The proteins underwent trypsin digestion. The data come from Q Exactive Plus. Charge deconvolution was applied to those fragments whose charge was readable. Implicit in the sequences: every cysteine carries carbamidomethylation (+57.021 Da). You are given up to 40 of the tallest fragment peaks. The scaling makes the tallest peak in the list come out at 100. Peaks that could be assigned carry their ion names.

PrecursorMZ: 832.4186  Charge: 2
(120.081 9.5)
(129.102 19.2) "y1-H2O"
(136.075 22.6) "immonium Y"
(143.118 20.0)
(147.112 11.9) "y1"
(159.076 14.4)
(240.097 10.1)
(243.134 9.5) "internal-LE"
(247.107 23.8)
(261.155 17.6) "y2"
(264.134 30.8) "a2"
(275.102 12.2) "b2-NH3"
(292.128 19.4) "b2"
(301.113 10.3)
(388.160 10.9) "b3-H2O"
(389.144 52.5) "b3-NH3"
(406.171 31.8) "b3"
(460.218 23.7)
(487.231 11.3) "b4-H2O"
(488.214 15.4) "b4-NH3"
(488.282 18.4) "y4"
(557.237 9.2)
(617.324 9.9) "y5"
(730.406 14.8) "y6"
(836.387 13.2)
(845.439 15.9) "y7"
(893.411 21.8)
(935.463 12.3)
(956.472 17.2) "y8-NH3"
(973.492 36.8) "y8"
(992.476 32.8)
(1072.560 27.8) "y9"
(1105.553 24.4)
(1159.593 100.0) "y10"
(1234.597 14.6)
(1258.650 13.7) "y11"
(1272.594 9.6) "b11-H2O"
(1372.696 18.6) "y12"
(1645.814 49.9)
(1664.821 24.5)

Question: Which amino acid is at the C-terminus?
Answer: K, that is, lysine.

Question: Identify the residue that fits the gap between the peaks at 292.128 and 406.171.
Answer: The gap comes to 114.043. The residue that fits is asparagine (N), residue mass 114.043.

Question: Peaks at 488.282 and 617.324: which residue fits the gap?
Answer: Peak-to-peak difference 129.042; matches glutamate (E), residue mass 129.043.

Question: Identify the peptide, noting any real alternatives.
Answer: QYNVSVQDLENLNK
How sure: 99%
Other candidates: nothing close